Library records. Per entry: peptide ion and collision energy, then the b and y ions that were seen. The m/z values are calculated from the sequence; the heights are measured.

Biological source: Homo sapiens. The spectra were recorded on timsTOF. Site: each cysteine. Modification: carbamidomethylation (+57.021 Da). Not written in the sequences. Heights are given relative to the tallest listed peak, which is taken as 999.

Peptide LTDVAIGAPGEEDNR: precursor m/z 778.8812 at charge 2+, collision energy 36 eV
    289.162 | 247 y2
    330.166 | 325 b3
    404.189 | 266 y3
    429.234 | 132 b4
    500.271 | 567 b5
    533.231 | 196 y4
    613.356 | 259 b6
    662.274 | 168 y5
    670.377 | 332 b7
    719.295 | 123 y6
    741.414 | 115 b8
    816.348 | 891 y7
    887.385 | 625 y8
    895.488 | 72 b10
    944.407 | 999 y9
    1057.491 | 440 y10
    1128.528 | 251 y11
    1227.596 | 206 y12
    1342.623 | 87 y13

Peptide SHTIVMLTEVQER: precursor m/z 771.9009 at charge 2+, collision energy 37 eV
    225.098 | 739 b2
    304.162 | 583 y2
    326.146 | 763 b3
    432.220 | 751 y3
    439.230 | 695 b4
    531.289 | 633 y4
    538.298 | 875 b5
    660.331 | 310 y5
    669.339 | 906 b6
    761.379 | 894 y6
    782.423 | 372 b7
    874.463 | 608 y7
    883.471 | 335 b8
    1005.503 | 608 y8
    1012.513 | 490 b9
    1104.572 | 999 y9
    1111.582 | 385 b10
    1217.656 | 292 y10
    1239.640 | 223 b11
    1318.703 | 298 y11

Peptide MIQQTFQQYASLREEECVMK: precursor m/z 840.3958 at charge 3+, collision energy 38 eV
    245.132 | 544 b2
    278.153 | 560 y2
    373.190 | 816 b3
    377.222 | 566 y3
    501.249 | 577 b4
    537.252 | 344 y4
    597.286 | 760 y9++
    602.297 | 333 b5
    640.802 | 655 y10++
    666.295 | 461 y5
    676.321 | 422 y11++
    749.365 | 216 b6
    757.853 | 477 y12++
    821.882 | 416 y13++
    877.424 | 244 b7
    885.911 | 328 y14++
    924.380 | 416 y7
    959.445 | 466 y15++
    1009.969 | 849 y16++
    1071.983 | 577 b17++
    1073.998 | 999 y17++
    1080.481 | 122 y8
    1121.517 | 372 b18++
    1138.028 | 316 y18++
    1168.546 | 266 b9
    1194.570 | 955 y19++
    1280.597 | 344 y10
    1351.634 | 183 y11

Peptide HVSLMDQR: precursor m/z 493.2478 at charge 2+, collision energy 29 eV
    237.135 | 250 b2
    303.178 | 502 y2
    324.167 | 156 b3
    418.204 | 96 y3
    437.251 | 193 b4
    549.245 | 135 y4
    568.291 | 150 b5
    662.329 | 115 y5
    683.318 | 185 b6
    749.361 | 999 y6
    811.377 | 172 b7
    848.429 | 341 y7

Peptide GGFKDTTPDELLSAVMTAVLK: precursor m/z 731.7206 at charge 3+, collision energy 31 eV
    260.197 | 413 y2
    359.265 | 276 y3
    390.214 | 163 b4
    402.698 | 282 b8++
    430.302 | 467 y4
    460.211 | 432 b9++
    460.268 | 398 y9++
    505.241 | 354 b5
    516.810 | 448 y10++
    524.733 | 517 b10++
    531.350 | 229 y5
    573.352 | 235 y11++
    581.275 | 855 b11++
    606.288 | 282 b6
    637.817 | 607 b12++
    637.873 | 294 y12++
    662.391 | 999 y6
    681.333 | 811 b13++
    707.336 | 301 b7
    716.851 | 285 b14++
    743.913 | 150 y14++
    761.459 | 864 y7
    766.386 | 298 b15++
    831.906 | 323 b16++
    832.496 | 532 y8
    882.430 | 432 b17++
    919.416 | 341 b9
    919.528 | 864 y9
    1032.612 | 157 y10
    1048.458 | 723 b10
    1145.696 | 241 y11
    1161.542 | 363 b11
    1274.626 | 298 b12
    1274.739 | 294 y12

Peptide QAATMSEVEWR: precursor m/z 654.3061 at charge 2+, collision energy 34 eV
    271.140 | 105 b3
    361.198 | 218 y2
    372.188 | 196 b4
    490.241 | 170 y3
    589.309 | 169 y4
    590.260 | 162 b6
    718.352 | 110 y5
    805.384 | 999 y6
    936.424 | 180 y7
    1037.472 | 371 y8
    1108.509 | 483 y9
    1179.546 | 98 y10

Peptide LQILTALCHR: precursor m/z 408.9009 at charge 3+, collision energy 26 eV
    242.150 | 314 b2
    312.178 | 634 y2
    355.234 | 340 b3
    379.192 | 999 y6++
    435.734 | 548 y7++
    472.209 | 451 y3
    492.276 | 426 y8++
    585.293 | 304 y4
    656.330 | 456 y5
    757.377 | 882 y6
    870.461 | 406 y7
    983.545 | 411 y8

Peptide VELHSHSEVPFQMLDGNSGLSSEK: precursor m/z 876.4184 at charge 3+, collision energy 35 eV
    450.219 | 437 y4
    460.217 | 999 b8++
    479.261 | 679 b4
    619.290 | 835 y12++
    695.841 | 585 b12++
    805.380 | 640 y15++
    993.448 | 812 y10
    1018.495 | 507 b9
    1106.532 | 421 y11
    1237.573 | 382 y12

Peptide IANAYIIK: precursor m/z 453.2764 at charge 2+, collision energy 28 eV
    299.171 | 343 b3
    370.208 | 106 b4
    373.281 | 428 y3
    533.272 | 471 b5
    536.344 | 237 y4
    607.381 | 285 y5
    646.356 | 188 b6
    721.424 | 835 y6
    792.461 | 999 y7

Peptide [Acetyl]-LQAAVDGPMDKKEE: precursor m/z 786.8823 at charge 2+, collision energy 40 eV
    277.103 | 678 y2
    284.160 | 831 b2
    355.198 | 613 b3
    426.235 | 489 b4
    525.303 | 561 b5
    533.293 | 350 y4
    640.330 | 489 b6
    697.352 | 722 b7
    779.360 | 627 y6
    794.404 | 284 b8
    876.413 | 780 y7
    933.435 | 999 y8
    1048.462 | 423 y9
    1147.530 | 314 y10
    1218.567 | 503 y11
    1289.604 | 211 y12
    1296.662 | 744 b12

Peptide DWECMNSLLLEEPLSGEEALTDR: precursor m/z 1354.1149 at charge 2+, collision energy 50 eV
    290.146 | 465 y2
    391.194 | 999 y3
    504.278 | 645 y4
    575.315 | 451 y5
    704.357 | 236 y6
    836.270 | 472 b6
    923.302 | 645 b7
    977.453 | 264 y9
    1149.470 | 451 b9
    1187.590 | 284 y11
    1262.554 | 333 b10
    1316.633 | 611 y12
    1391.597 | 264 b11
    1445.675 | 541 y13
    1520.640 | 215 b12
    1558.760 | 375 y14

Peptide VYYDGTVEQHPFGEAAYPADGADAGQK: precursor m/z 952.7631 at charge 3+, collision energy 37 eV
    263.139 | 573 b2
    403.230 | 140 y4
    426.202 | 471 b3
    465.220 | 657 y10++
    518.257 | 382 y5
    541.229 | 376 b4
    546.751 | 903 y11++
    582.270 | 460 y12++
    598.251 | 348 b5
    646.315 | 410 y7
    682.310 | 460 y14++
    699.298 | 814 b6
    761.342 | 258 y8
    798.367 | 337 b7
    811.860 | 511 b14++
    832.380 | 152 y9
    847.378 | 668 b15++
    882.897 | 455 b16++
    901.411 | 410 y18++
    927.409 | 393 b8
    929.432 | 943 y10
    964.429 | 735 b17++
    965.440 | 556 y19++
    1012.955 | 528 b18++
    1029.961 | 196 y20++
    1055.468 | 393 b9
    1079.495 | 528 y21++
    1092.496 | 460 y11
    1105.987 | 320 b20++
    1130.019 | 387 y22++
    1158.530 | 258 y23++
    1163.533 | 432 y12
    1170.016 | 337 b22++
    1216.043 | 999 y24++
    1263.048 | 443 b24++
    1289.580 | 264 b11
    1297.575 | 365 y25++
    1355.588 | 168 b26++

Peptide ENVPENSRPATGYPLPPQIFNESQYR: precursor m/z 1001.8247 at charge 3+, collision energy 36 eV
    244.093 | 220 b2
    343.161 | 385 b3
    463.720 | 301 b8++
    466.241 | 194 y3
    553.273 | 53 y4
    626.799 | 329 b12++
    641.315 | 125 y10++
    682.315 | 247 y5
    683.299 | 124 b6
    689.841 | 999 y11++
    708.331 | 251 b13++
    756.857 | 207 b14++
    770.332 | 82 b7
    794.910 | 430 y13++
    796.358 | 160 y6
    813.400 | 527 b15++
    861.926 | 133 b16++
    876.441 | 96 y14++
    904.952 | 105 y15++
    910.452 | 67 b17++
    926.433 | 169 b8
    943.427 | 71 y7
    955.476 | 167 y16++
    974.482 | 107 b18++
    1031.024 | 164 b19++
    1039.521 | 109 y18++
    1056.511 | 109 y8
    1117.571 | 100 y19++
    1161.087 | 89 y20++
    1195.570 | 49 b11
    1218.109 | 174 y21++
    1226.101 | 193 b22++
    1252.592 | 109 b12
    1281.622 | 118 y10
    1282.630 | 53 y22++
    1331.156 | 269 y23++
    1333.646 | 76 b24++
    1378.675 | 67 y11
    1380.691 | 151 y24++
    1415.655 | 78 b13
    1491.759 | 76 y12
    1588.812 | 53 y13
    1625.792 | 116 b15